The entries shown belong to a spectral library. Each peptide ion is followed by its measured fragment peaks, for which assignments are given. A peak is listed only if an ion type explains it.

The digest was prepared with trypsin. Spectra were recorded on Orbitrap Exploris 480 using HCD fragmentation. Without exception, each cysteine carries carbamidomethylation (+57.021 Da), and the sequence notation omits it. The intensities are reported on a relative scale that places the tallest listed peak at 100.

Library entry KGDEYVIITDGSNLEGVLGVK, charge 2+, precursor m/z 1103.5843
129.102; 30 (y1-18)
130.086; 8 (y1-17)
136.076; 10 (immonium Y)
147.113; 26 (y1)
246.181; 9 (y2)
301.151; 20 (b3)
302.098; 7 (int(GDE))
303.203; 31 (y3)
408.137; 7 (int(DEY))
412.182; 12 (b4-18)
416.287; 43 (y4)
430.191; 16 (b4)
465.158; 9 (int(GDEY))
565.261; 18 (a5)
572.377; 35 (y6)
575.246; 10 (b5-18)
593.256; 32 (b5)
664.330; 32 (a6)
674.309; 11 (b6-18)
692.325; 80 (b6)
701.428; 15 (y7)
753.383; 14 (b14(2+))
777.414; 24 (a7)
805.409; 90 (b7)
814.510; 8 (y8)
890.495; 13 (a8)
918.494; 65 (b8)
1019.536; 14 (b9)
1072.597; 50 (y11)
1094.580; 16 (parent-18(2+))
1134.574; 21 (b10)
1187.627; 29 (y12)
1191.611; 13 (b11)
1192.607; 15 (b11 13C)
1288.672; 100 (y13)
1392.667; 9 (b13)
1401.760; 93 (y14)
1505.749; 8 (b14)
1514.845; 80 (y15)
1613.919; 26 (y16)
1634.807; 9 (b15)
1691.840; 10 (b16)
1776.992; 13 (y17)
1790.891; 11 (b17)
Assignment confidence: confident

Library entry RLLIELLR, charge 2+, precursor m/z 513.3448
157.109; 14 (y1-18)
158.093; 16 (y1-17)
175.119; 100 (y1)
199.182; 8 (int(LL-28))
227.176; 6 (int(LL))
253.164; 5 (b2-17)
271.176; 16 (y2-17)
401.287; 15 (y3)
496.365; 7 (b4)
504.832; 94 (parent-17(2+))
530.336; 9 (y4)
597.412; 8 (a5)
608.379; 10 (b5-17)
625.402; 42 (b5)
643.422; 10 (y5)
710.497; 9 (a6)
721.469; 7 (b6-17)
738.486; 38 (b6)
756.499; 25 (y6)
823.577; 21 (a7)
834.554; 5 (b7-17)
851.574; 23 (b7)
869.589; 33 (y7)
Assignment confidence: confident

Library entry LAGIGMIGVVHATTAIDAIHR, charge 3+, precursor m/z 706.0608
143.118; 63 (int(GI-28))
157.134; 89 (a2)
171.113; 15 (int(GI))
171.149; 27 (int(VV-28))
175.119; 50 (y1)
185.129; 77 (b2)
199.144; 21 (int(VV))
209.104; 10 (int(HA))
228.134; 13 (int(GIG))
242.150; 99 (b3)
299.174; 11 (int(AGIG))
312.179; 12 (y2)
359.175; 20 (int(GIGM))
496.300; 36 (y4)
603.325; 35 (y11(2+))
611.326; 18 (y5)
652.861; 24 (y12(2+))
730.904; 35 (y14(2+))
787.448; 27 (y15(2+))
795.445; 16 (y7)
852.969; 13 (y16(2+))
872.469; 11 (y17-18(2+))
881.477; 100 (y17(2+))
896.500; 25 (y8)
966.529; 44 (y19(2+))
997.542; 61 (y9)
1002.042; 26 (y20(2+))
1068.578; 74 (y10)
1205.638; 77 (y11)
1304.706; 37 (y12)
1460.785; 18 (y14)
Assignment confidence: confident